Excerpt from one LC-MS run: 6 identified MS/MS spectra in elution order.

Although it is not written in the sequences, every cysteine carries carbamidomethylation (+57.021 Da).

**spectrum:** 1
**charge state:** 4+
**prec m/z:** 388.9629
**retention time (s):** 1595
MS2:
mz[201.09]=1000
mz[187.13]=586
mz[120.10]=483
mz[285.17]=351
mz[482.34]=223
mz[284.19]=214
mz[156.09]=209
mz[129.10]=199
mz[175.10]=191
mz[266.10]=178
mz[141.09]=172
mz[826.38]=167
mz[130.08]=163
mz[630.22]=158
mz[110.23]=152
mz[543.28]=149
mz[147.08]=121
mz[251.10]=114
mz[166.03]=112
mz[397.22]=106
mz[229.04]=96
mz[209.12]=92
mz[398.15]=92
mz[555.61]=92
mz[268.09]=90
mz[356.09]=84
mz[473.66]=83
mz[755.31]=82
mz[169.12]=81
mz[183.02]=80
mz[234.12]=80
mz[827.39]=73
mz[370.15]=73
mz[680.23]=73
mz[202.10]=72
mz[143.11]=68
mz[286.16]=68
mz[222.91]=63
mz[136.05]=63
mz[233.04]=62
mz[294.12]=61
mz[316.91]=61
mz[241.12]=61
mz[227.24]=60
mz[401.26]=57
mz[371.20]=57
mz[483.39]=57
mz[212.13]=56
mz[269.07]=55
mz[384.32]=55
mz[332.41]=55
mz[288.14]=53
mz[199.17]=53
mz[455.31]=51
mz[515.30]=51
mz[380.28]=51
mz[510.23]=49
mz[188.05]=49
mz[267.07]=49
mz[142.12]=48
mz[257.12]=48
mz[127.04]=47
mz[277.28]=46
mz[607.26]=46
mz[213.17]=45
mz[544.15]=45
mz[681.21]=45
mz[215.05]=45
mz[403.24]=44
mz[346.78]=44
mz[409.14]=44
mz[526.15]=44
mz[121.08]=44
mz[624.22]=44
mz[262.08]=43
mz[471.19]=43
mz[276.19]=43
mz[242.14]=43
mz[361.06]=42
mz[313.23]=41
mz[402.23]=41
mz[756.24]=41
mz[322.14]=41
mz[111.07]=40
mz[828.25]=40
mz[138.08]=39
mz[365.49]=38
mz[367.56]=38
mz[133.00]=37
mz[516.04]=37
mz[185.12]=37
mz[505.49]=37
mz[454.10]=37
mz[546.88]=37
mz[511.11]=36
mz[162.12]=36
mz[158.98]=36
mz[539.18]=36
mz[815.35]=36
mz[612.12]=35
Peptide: DITLFHAMNILHK, probability 99%
Modified residues: none; Precursor error: -0.4 ppm; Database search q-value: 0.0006
Explained peaks: y1 at 147.08, y2 at 284.19, y3 at 397.22, y4 at 510.23, y6 at 755.31, y7 at 826.38, y8^2 at 482.34, b2 at 229.04, y1-H2O at 129.10, y2-H2O at 266.10, a2 at 201.09, immonium F at 120.10, y6 iso1 at 756.24, y7 iso1 at 827.39

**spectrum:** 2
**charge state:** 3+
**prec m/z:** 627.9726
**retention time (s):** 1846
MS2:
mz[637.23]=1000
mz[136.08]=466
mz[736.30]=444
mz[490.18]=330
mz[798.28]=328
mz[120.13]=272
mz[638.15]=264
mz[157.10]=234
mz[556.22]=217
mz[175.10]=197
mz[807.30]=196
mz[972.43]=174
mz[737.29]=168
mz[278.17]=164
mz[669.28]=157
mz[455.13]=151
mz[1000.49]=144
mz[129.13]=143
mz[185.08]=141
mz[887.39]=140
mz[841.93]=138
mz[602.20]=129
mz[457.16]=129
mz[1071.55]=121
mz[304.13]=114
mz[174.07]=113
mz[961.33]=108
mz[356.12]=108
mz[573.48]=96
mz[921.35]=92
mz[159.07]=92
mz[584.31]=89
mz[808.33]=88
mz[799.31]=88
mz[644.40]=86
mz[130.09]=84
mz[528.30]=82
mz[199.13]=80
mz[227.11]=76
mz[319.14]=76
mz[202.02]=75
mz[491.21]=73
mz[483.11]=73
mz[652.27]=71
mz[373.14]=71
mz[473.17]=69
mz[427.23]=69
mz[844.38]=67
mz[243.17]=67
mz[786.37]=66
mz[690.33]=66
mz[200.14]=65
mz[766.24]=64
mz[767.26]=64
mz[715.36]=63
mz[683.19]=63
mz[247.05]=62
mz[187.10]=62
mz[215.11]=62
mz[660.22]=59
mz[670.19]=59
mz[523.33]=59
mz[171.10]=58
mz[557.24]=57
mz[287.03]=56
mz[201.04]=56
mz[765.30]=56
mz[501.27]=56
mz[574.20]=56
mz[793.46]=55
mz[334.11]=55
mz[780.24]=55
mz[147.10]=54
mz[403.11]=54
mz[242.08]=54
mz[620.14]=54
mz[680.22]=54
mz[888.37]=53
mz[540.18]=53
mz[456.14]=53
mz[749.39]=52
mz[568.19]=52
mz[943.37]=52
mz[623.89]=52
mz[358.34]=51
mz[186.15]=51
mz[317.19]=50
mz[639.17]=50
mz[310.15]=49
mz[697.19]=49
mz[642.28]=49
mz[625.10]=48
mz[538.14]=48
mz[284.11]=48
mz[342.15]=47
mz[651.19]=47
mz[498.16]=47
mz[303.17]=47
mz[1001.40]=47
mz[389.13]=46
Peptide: TPEEVIEYNAVFWER, probability 99%
Modified residues: none; Precursor error: +0.8 ppm; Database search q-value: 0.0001
Explained peaks: y1 at 175.10, y2 at 304.13, y3 at 490.18, y4 at 637.23, y5 at 736.30, y6 at 807.30, y7 at 921.35, b2 at 199.13, b4 at 457.16, b5 at 556.22, b6 at 669.28, b7 at 798.28, b8 at 961.33, y1-H2O at 157.10, y2-NH3 at 287.03, b8-H2O at 943.37, a2 at 171.10, immonium F at 120.13, immonium Y at 136.08, immonium W at 159.07, y3 iso1 at 491.21, b5 iso1 at 557.24, y4 iso1 at 638.15, b6 iso1 at 670.19, y5 iso1 at 737.29, b7 iso1 at 799.31, y6 iso1 at 808.33

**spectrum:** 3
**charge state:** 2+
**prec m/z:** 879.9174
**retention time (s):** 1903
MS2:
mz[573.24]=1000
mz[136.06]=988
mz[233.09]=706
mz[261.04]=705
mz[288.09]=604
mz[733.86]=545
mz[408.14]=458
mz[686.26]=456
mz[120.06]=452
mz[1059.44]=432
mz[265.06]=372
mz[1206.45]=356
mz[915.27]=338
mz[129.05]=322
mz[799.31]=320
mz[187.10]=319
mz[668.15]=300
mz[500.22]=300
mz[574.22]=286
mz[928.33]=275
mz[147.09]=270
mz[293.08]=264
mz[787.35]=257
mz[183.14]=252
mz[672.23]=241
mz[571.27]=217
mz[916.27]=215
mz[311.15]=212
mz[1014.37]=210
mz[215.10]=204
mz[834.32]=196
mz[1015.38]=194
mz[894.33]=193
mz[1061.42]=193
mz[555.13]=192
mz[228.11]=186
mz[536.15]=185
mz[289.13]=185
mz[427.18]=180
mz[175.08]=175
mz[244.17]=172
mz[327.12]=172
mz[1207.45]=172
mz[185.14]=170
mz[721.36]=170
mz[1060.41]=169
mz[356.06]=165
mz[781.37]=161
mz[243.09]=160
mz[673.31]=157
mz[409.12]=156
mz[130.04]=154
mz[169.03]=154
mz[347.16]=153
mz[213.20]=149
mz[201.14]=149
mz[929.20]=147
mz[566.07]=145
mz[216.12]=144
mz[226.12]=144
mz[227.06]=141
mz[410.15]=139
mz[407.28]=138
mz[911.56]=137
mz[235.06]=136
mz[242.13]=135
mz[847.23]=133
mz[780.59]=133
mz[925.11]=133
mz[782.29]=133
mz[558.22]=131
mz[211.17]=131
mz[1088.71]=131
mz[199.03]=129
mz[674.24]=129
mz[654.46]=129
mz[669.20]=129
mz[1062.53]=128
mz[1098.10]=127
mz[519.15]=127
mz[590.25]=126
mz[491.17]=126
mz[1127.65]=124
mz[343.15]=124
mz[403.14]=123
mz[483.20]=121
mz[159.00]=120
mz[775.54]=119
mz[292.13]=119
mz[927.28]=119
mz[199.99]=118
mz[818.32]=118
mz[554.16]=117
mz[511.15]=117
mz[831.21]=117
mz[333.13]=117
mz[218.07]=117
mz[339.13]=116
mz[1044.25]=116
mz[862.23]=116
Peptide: YEPYFMEILPEEAK, probability 99%
Modified residues: none; Precursor error: -1.1 ppm; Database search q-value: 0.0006
Explained peaks: y1 at 147.09, y2 at 218.07, y3 at 347.16, y5 at 573.24, y6 at 686.26, y7 at 799.31, y8 at 928.33, y9 at 1059.44, y10 at 1206.45, y12^2 at 733.86, b2 at 293.08, b6 at 831.21, y1-H2O at 129.05, a2 at 265.06, a5 at 672.23, immonium F at 120.06, y5 iso1 at 574.22, y8 iso1 at 929.20, y9 iso1 at 1060.41, y10 iso1 at 1207.45

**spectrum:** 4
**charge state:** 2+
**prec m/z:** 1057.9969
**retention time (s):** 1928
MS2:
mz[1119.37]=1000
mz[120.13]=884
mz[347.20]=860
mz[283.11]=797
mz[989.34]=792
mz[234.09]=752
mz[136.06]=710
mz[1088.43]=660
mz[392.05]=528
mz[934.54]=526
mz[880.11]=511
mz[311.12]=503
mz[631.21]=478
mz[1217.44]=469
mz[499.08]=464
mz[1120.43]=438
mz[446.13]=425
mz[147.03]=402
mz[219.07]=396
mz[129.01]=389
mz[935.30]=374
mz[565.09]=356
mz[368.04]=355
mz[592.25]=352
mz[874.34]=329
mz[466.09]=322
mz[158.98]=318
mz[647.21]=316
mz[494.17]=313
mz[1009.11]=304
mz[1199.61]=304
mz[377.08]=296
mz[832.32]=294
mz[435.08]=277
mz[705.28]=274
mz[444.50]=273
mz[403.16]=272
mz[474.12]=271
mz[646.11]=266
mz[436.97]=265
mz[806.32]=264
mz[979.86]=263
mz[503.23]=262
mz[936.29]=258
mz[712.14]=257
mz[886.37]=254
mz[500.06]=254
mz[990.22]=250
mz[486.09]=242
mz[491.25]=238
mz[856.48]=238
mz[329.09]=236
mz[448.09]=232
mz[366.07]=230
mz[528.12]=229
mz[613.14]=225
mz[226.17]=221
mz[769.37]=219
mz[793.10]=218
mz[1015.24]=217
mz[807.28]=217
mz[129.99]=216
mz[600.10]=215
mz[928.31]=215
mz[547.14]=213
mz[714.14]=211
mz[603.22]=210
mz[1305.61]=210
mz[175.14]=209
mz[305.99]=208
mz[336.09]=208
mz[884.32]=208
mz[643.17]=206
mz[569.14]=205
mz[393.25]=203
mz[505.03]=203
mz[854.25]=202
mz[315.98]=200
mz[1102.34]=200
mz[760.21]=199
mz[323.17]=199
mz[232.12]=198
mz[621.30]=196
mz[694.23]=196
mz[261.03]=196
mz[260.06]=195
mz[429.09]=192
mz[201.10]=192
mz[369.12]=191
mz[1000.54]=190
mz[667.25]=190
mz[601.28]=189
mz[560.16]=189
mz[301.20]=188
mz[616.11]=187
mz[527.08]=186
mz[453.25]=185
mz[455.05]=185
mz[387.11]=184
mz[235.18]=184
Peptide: FAFSCVWEVDNEANVLSK, probability 99%
Modified residues: only the fixed ones; Precursor error: +0.6 ppm; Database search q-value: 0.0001
Explained peaks: y1 at 147.03, y2 at 234.09, y3 at 347.20, y4 at 446.13, y5 at 560.16, y6 at 631.21, y7 at 760.21, y8 at 874.34, y9 at 989.34, y10 at 1088.43, y11 at 1217.44, b2 at 219.07, b3 at 366.07, b5 at 613.14, b6 at 712.14, y1-H2O at 129.01, y3-H2O at 329.09, b4-H2O at 435.08, b6-H2O at 694.23, immonium W at 158.98, y9 iso1 at 990.22

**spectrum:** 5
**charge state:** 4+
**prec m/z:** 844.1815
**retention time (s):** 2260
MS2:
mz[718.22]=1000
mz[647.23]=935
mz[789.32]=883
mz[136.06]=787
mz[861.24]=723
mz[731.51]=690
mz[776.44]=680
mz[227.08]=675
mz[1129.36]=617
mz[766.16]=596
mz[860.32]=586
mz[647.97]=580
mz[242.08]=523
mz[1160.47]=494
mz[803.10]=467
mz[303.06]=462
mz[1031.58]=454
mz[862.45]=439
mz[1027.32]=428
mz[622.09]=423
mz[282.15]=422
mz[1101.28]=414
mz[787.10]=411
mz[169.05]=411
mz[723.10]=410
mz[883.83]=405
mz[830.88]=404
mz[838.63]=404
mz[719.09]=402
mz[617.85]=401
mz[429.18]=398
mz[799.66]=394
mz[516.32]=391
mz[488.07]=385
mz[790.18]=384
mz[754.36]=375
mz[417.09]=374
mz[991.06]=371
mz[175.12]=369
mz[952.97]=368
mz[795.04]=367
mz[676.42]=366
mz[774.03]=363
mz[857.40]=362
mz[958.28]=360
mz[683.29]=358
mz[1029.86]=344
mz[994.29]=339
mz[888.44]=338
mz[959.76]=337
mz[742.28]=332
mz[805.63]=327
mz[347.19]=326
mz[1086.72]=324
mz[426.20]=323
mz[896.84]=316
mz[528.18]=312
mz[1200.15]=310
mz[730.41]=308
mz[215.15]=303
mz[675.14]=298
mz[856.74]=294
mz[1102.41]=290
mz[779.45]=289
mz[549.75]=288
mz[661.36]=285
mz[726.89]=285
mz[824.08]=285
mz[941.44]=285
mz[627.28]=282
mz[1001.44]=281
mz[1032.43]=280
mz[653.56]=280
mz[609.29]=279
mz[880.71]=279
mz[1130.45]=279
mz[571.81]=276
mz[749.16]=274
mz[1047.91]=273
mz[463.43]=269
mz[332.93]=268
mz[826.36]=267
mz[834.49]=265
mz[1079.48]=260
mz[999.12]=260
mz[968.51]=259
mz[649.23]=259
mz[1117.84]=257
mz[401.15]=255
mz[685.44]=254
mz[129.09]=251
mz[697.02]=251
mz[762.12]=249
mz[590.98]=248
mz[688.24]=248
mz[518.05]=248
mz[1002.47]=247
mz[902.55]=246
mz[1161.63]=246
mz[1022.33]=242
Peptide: ILMPHPQALQYTSEYLTNATAAVAAAMVNQR, probability 99%
Modified residues: none; Precursor error: +0.3 ppm; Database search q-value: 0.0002
Explained peaks: y1 at 175.12, y2 at 303.06, y3 at 417.09, y4 at 516.32, y5 at 647.23, y6 at 718.22, y7 at 789.32, y8 at 860.32, y19^2 at 991.06, b2 at 227.08, b8 at 888.44, b9 at 1001.44, b19^2 at 1086.72, y9-H2O at 941.44, immonium Y at 136.06, y6 iso1 at 719.09, y7 iso1 at 790.18

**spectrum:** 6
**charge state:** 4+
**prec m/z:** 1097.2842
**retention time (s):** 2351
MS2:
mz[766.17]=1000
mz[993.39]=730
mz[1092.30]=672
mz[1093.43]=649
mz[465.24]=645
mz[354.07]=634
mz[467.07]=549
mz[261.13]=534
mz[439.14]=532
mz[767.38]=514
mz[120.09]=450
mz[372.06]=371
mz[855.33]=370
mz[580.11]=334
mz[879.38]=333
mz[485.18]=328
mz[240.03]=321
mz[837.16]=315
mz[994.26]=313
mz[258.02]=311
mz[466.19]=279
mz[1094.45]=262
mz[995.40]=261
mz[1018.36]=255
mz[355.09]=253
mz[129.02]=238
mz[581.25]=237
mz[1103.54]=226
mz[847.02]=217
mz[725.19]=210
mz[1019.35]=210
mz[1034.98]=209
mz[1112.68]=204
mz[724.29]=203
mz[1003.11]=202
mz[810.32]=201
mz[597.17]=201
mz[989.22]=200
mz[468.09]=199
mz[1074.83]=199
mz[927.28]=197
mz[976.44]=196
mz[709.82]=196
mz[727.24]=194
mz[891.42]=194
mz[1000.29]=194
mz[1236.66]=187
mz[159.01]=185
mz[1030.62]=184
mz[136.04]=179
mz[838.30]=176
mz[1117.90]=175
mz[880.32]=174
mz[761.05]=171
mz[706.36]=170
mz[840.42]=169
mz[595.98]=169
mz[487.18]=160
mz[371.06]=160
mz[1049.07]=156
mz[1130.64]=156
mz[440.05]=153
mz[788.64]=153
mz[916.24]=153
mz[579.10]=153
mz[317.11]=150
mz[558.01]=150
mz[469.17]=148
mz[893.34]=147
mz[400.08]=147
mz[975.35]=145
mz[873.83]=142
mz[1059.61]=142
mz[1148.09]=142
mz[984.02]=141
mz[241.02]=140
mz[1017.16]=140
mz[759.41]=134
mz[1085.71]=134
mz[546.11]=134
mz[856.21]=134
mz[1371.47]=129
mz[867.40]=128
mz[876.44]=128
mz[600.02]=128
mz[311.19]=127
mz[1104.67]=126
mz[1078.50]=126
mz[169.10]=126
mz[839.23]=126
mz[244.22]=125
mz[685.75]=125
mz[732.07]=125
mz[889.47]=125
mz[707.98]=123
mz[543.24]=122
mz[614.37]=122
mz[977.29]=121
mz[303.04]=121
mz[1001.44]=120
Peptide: EQNIEQIYPVNALSFHNVYQTFATGGSDGIVNIWDGFNK, probability 99%
Modified residues: none; Precursor error: +1.1 ppm; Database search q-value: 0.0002
Explained peaks: y2 at 261.13, y4 at 465.24, y5 at 580.11, y6 at 766.17, y7 at 879.38, y8 at 993.39, y16^2 at 840.42, b2 at 258.02, b3 at 372.06, b4 at 485.18, b7 at 855.33, b8 at 1018.36, b18^2 at 1049.07, b19^2 at 1130.64, y1-H2O at 129.02, y8-H2O at 975.35, b2-H2O at 240.03, b3-H2O at 354.07, b5-NH3 at 597.17, b6-H2O at 724.29, b6-NH3 at 725.19, immonium F at 120.09, immonium Y at 136.04, immonium W at 159.01, y4 iso1 at 466.19, b7 iso1 at 856.21, y7 iso1 at 880.32, y8 iso1 at 994.26, b8 iso1 at 1019.35

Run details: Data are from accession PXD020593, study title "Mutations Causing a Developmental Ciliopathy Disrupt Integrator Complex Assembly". Species in the dataset: Drosophila melanogaster and Homo sapiens. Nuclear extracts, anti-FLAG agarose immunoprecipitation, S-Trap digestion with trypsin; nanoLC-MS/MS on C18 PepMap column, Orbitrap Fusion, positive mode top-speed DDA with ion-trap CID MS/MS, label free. The digest was prepared with trypsin. For these measurements the instrument was Orbitrap Fusion. Fragment tolerance: 0.5 m/z.